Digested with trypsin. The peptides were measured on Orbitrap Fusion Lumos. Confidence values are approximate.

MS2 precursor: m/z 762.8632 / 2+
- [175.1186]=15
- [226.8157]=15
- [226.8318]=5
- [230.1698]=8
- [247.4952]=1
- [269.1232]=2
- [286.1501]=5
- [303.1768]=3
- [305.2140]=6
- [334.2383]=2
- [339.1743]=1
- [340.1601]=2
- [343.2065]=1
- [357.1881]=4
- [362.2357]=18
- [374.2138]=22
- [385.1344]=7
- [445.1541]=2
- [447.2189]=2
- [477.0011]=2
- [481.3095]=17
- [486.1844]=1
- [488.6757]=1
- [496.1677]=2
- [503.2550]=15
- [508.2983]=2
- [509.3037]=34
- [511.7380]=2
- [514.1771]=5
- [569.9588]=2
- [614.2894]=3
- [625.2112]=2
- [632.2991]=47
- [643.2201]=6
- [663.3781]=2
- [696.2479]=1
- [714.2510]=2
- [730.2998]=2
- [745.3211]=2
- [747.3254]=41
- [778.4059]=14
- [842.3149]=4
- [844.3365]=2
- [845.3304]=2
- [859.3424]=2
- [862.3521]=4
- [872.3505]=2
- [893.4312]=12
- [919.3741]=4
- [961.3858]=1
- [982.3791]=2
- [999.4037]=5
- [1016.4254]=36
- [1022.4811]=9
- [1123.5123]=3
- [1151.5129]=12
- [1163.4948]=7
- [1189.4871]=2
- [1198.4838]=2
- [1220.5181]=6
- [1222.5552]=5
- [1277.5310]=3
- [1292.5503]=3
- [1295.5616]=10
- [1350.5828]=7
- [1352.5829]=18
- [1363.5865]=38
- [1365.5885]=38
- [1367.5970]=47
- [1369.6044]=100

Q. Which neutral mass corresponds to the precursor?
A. 1523.712 Da, which is the difference m/z − 1.00728 multiplied by 2.

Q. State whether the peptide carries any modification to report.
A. Yes, list a TMTpro tag on the N-terminus.

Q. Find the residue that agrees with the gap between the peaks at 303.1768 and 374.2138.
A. For a gap of 71.0370, the match is alanine (A), with residue mass 71.0371.

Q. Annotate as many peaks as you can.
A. 175.1186 is y1 +R, 303.1768 is y2 +Q, 374.2138 is y3 +A, 503.2550 is y4 +E, 632.2991 is y5 +E, 747.3254 is y6 +D, 862.3521 is y7 +D, 919.3741 is y8 +G, 1016.4254 is y9 +P, 1163.4948 is y10 +F, 362.2357 is b1 +(tmtpro)-G, 509.3037 is b2 +F, 663.3781 is b4 +PG, 778.4059 is b5 +D, 893.4312 is b6 +D, 1022.4811 is b7 +E, 1151.5129 is b8 +E, 1222.5552 is b9 +A, 286.1501 is y2-NH3, 357.1881 is y3-NH3, 614.2894 is y5-H2O, 730.2998 is y6-NH3, 844.3365 is y7-H2O, 845.3304 is y7-NH3, 999.4037 is y9-NH3, 334.2383 is a1, 481.3095 is a2, 385.1344 is internal PGDD, 445.1541 is internal DEEA, 514.1771 is internal PGDDE, 643.2201 is internal PGDDEE, 305.2140 is whole tag

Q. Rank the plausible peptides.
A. (tmtpro)-GFPGDDEEAQR
Estimated confidence: high

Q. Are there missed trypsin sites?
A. None.

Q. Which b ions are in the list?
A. b1, b2, b4, b5, b6, b7, b8 and b9.